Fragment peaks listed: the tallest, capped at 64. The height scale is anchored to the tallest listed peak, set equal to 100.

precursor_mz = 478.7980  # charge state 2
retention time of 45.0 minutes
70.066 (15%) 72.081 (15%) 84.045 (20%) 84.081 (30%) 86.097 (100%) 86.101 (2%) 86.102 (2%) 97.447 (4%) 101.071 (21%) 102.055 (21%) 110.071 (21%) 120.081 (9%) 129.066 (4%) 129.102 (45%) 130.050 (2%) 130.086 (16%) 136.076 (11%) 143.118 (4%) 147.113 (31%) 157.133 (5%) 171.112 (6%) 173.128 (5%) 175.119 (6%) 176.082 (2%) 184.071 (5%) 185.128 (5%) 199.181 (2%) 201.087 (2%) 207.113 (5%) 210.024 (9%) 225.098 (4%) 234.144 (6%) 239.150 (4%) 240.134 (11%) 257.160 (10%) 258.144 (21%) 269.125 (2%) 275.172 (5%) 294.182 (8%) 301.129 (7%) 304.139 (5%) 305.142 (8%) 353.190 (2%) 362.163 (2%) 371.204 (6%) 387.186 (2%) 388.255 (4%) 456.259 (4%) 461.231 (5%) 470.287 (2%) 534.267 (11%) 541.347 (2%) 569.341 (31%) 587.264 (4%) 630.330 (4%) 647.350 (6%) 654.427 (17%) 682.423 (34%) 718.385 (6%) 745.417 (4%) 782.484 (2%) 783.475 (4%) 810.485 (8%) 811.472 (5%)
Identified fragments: 147.113 y(1) +K | 275.172 y(2) +Q | 388.255 y(3) +I | 456.259 b(4) | 569.341 b(5) +L | 682.423 b(6) +I | 810.485 b(7) +Q | 129.102 y(1)-H2O | 130.086 y(1)-NH3 | 257.160 y(2)-H2O | 258.144 y(2)-NH3 | 541.347 a(5) | 654.427 a(6) | 782.484 a(7) | 470.287 p-NH3++ | 84.045 Imm-Q-NH3 | 84.081 Imm-K-NH3 | 86.097 Imm-L/I | 101.071 Imm-Q
Peptide call: IRDALIQK
Posterior probability: 0.90
Chemical formula: C42H77N13O12 | Theoretical neutral mass: 955.5815 Da | Error: -0.0 ppm | Bond coverage: 4 of 7 | From protein: Protein IMPACT (Impact, O55091) | Location: 109-116 | Organism: Mus musculus

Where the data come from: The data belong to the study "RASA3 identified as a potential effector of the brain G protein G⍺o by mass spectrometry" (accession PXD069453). Source species: Mus musculus. The sample: material: whole brain lysate immunoprecipitate; treatment: anti-Gαo IP, GDP; dose: 100 µM nucleotide; extract: gel plug in-gel tryptic digest. The enzyme used for digestion was trypsin. Precursors were fragmented using HCD; instrument: Q Exactive Plus.